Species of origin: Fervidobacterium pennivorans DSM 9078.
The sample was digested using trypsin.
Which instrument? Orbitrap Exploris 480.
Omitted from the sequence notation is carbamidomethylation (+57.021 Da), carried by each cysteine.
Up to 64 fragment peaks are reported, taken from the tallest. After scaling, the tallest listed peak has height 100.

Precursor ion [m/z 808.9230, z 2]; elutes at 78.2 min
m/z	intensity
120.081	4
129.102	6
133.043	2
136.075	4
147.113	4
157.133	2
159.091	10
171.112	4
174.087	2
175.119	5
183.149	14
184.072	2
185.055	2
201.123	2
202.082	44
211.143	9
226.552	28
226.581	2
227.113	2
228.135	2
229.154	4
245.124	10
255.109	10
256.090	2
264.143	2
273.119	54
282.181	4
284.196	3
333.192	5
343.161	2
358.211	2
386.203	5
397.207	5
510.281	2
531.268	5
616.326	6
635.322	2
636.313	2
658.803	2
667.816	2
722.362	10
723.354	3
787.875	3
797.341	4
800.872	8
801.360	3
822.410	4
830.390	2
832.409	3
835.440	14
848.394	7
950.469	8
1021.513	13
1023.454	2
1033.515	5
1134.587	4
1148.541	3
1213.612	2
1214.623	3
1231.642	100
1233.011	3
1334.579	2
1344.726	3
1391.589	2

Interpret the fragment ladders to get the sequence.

The precursor appears at m/z 808.9230 with charge 2+; its neutral mass is 1615.831 Da.

y ladder (C-terminus first), start = water + proton (19.018):
y1 175.119: +156.101 = R
y? 635.322: +460.203 = residues left unassigned
y? 722.362: +87.040 = S
y? 835.440: +113.078 = L/I
y? 950.469: +115.029 = D
y? 1021.513: +71.044 = A
y? 1134.587: +113.074 = L/I
y? 1231.642: +97.055 = P
y? 1344.726: +113.084 = L/I
MH+ exceeds the last y ion by 272.11, corresponding to residues left unassigned

b-ion ladder, read starting at the N-terminus, from a single proton (1.007):
b2 202.082: +201.075 = tentatively N + S, order unknown
b3 273.119: +71.037 = A
b4 386.203: +113.084 = L/I

These steps get as far as [gap 201.075]ALPLADLS[gap 460.203]R, leaving the gaps open. Any L could be I.

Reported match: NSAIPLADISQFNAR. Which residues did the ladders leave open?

- NS: calculated 201.075, observed 201.075
- QFNA: calculated 460.207, observed 460.203
The peptide's calculated mass is 1615.832 Da.

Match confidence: 99%
Ion assignments: 120.081 (F immonium) | 174.087 (a2) | 175.119 (y1) | 183.149 (internal IP-28) | 184.072 (b2-18) | 185.055 (b2-17) | 201.123 (internal IS) | 202.082 (b2) | 211.143 (internal IP) | 245.124 (a3) | 255.109 (b3-18) | 256.090 (b3-17) | 273.119 (b3) | 282.181 (internal AIP) | 358.211 (a4) | 386.203 (b4) | 397.207 (internal PLAD) | 616.326 (y11(2+)) | 635.322 (y5) | 722.362 (y6) | 835.440 (y7) | 950.469 (y8) | 1021.513 (y9) | 1134.587 (y10) | 1214.623 (y11-17) | 1231.642 (y11) | 1344.726 (y12)